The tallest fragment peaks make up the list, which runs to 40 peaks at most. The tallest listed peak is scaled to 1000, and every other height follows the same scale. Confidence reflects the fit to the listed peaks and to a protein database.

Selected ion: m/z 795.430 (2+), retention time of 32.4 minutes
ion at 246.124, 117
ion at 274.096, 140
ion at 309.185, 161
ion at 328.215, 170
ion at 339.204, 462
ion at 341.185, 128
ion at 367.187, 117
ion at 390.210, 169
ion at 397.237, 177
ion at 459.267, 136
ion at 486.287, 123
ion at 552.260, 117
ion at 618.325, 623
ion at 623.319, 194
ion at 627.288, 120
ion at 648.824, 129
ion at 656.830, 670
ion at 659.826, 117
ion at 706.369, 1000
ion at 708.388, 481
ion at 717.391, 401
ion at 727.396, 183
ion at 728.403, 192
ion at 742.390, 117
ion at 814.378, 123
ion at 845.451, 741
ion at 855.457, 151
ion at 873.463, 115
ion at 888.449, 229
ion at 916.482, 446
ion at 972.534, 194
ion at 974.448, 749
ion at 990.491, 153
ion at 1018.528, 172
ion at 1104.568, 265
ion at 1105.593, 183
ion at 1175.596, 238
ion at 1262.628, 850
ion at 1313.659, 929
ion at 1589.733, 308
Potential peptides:
- TLISASTAQVSAGVER - probable
Modifications: none | Formula: C66H116N20O25 | Calculated monoisotopic mass: 1588.8420 Da | Bonds covered: 7 of 15 | From protein: Methyl-accepting chemotaxis protein (CCNA_01465, A0A0H3C800) | Protein positions: 421-436 | Species: Caulobacter vibrioides
Peak annotations: [(397.237, "b4-H2O"), (486.287, "b5"), (618.325, "y6"), (623.319, "y13-NH3++"), (717.391, "y7"), (727.396, "b8-H2O"), (845.451, "y8"), (855.457, "b9-H2O"), (873.463, "b9"), (916.482, "y9"), (972.534, "b10"), (1104.568, "y11"), (1175.596, "y12"), (1262.628, "y13")]

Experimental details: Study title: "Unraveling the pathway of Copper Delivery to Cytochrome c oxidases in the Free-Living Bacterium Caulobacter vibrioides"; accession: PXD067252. The origin of the sample is Caulobacter vibrioides NA1000. Sample conditions: strain: NA1000; material: whole cells. The peptides result from digestion with trypsin. The mass spectrometer used for acquisition was timsTOF Pro.